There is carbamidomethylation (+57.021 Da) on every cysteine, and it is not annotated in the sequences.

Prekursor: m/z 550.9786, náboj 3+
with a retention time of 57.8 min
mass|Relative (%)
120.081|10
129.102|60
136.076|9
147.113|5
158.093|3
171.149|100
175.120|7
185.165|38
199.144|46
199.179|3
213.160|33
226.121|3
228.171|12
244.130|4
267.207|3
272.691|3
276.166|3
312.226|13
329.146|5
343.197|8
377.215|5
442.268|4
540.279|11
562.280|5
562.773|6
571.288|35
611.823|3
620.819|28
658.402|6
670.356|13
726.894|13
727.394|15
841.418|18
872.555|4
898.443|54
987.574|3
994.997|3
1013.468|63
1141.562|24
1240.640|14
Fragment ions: 171.15 [a2+], 1013.47 [y9+], 898.44 [y8+], 199.14 [b2+], 185.17 [int VI-CO], 571.29 [y10++], 213.16 [int VI], 620.82 [y11++], 1141.56 [y10+], 841.42 [y7+], 727.39 [y13++ isotope], 1240.64 [y11+], 312.23 [b3+], 670.36 [y12++], 726.89 [y13++], 228.17 [int VK], 540.28 [y4+], 120.08 [immonium F], 136.08 [immonium Y], 343.20 [int VKD], 175.12 [y1+], 562.77 [y10-NH3++], 562.28 [y10-H2O++], 377.22 [y3+], 244.13 [int KD], 442.27 [int VVKD], 276.17 [y2+], 611.82 [y11-H2O++], 158.09 [y1-NH3+]
Candidates: {"VVIVVKDGPGFYTTR": 0.99}
Modified residues: none | Chemical formula: C77H123N19O21 | Calculated monoisotopic mass: 1649.9141 Da | Error: -0.1 ppm | Bond coverage: 11 of 14 | Observed mass: 1649.914 Da | Order not shown by the fragments: P9-F11

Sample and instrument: Enzyme used for proteolysis: trypsin. Spectra from Q Exactive HF.